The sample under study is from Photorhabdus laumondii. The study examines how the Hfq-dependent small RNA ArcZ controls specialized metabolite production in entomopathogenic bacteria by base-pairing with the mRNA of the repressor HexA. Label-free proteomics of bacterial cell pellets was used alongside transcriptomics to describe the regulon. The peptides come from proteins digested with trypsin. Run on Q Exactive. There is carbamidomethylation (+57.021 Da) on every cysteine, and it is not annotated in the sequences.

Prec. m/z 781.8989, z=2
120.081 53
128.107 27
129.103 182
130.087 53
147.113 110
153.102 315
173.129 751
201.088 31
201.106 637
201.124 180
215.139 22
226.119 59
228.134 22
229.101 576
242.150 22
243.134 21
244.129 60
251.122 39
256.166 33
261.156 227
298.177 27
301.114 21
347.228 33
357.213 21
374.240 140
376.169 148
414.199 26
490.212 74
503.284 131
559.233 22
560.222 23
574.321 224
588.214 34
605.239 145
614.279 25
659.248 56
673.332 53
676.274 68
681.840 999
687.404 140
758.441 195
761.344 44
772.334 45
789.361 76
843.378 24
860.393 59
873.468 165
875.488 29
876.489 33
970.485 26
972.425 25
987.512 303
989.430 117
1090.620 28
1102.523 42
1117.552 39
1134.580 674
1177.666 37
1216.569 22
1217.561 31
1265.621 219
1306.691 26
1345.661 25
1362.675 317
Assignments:
147.113: y1 +K
261.156: y2 +N
374.240: y3 +L
503.284: y4 +E
574.321: y5 +A
687.404: y6 +L
758.441: y7 +A
873.468: y8 +D
987.512: y9 +N
1134.580: y10 +F
1265.621: y11 +M
1362.675: y12 +P
681.840: y12²⁺
201.124: b2 +TV
298.177: b3 +P
129.103: y1-H2O
130.087: y1-NH3
244.129: y2-NH3
357.213: y3-NH3
970.485: y9-NH3
1117.552: y10-NH3
673.332: y12-NH3²⁺
173.129: a2
201.088: int(AE)
201.106: int(PM-CO)
215.139: int(EL-CO)
228.134: int(LN)
229.101: int(PM)
243.134: int(EL)
256.166: int(ALA)
301.114: int(NDA)
376.169: int(PMF)
414.199: int(NDAL)
490.212: int(PMFN)
605.239: int(PMFND)
676.274: int(PMFNDA)
120.081: immonium F
Likeliest peptide: TVPMFNDALAELNK
Confidence: 0.99
Modified residues: none
Calculated monoisotopic mass: 1561.7810 Da
Explained intensity: 84%
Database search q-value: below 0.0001
From protein: Small ribosomal subunit protein uS2 (rpsB, Q7N8P7)
Residues: 46-59
Residues whose order the peaks leave open: T1-V2